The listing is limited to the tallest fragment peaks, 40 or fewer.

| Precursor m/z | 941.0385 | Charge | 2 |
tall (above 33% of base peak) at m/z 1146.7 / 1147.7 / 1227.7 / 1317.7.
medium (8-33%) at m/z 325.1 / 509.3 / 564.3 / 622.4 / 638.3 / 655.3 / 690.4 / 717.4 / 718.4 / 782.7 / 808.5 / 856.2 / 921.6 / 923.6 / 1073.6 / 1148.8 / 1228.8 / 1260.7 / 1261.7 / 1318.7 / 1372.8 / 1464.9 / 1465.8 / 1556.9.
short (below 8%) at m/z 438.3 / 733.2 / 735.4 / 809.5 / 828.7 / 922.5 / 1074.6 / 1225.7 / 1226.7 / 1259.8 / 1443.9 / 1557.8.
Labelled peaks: 325.1 = y3, 438.3 = y4, 509.3 = y5, 622.4 = y6, 808.5 = y8, 921.6 = y9, 1146.7 = y11, 1260.7 = y12, 1317.7 = y13, 1464.9 = y14, 733.2 = y14^2, 782.7 = y15^2, 856.2 = y16^2, 564.3 = b5, 735.4 = b7, 1073.6 = b10, 1259.8 = b12, 1372.8 = b13, 1443.9 = b14, 1556.9 = b15, 717.4 = b7-H2O, 718.4 = b7-NH3, 809.5 = y8 iso1, 922.5 = y9 iso1, 1074.6 = b10 iso1, 1147.7 = y11 iso1, 1261.7 = y12 iso1, 1318.7 = y13 iso1, 1465.8 = y14 iso1, 1557.8 = b15 iso1
Top candidate: GIFVFGNPQLSVIALGSR[Label:13C(6)] (0.99)
Formula: C81[13C]6H139N23O23; Calculated monoisotopic mass: 1880.0615 Da; Error: +0.5 ppm; Bond coverage: 12 of 17; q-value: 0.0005; Protein match: Sphingosine-1-phosphate lyase 1 (SGPL1, O95470); Protein positions: 439-456; Taxon: Homo sapiens; Measured neutral mass: 1880.062 Da; Stretches of unproven order: G1-I2, P8-Q9, S11-V12, G16-R18

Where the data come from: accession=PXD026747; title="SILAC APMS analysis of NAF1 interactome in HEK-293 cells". The sample was sourced from Homo sapiens. Affinity purification of GFP-tagged H/ACA RNP proteins (NAF1, NHP2, GAR1) from inducible HEK293 cells with SILAC labelling against control cells without the tagged protein. The aim is to map the interactome and the assembly intermediates of box H/ACA RNPs. Experimental condition: strain: Flp-In T-REx 293; material: cells; time: 3 h induction. For digestion, trypsin was used. Instrument of acquisition: LTQ Orbitrap Elite. MS2 resolution: low (0.5 m/z tolerance).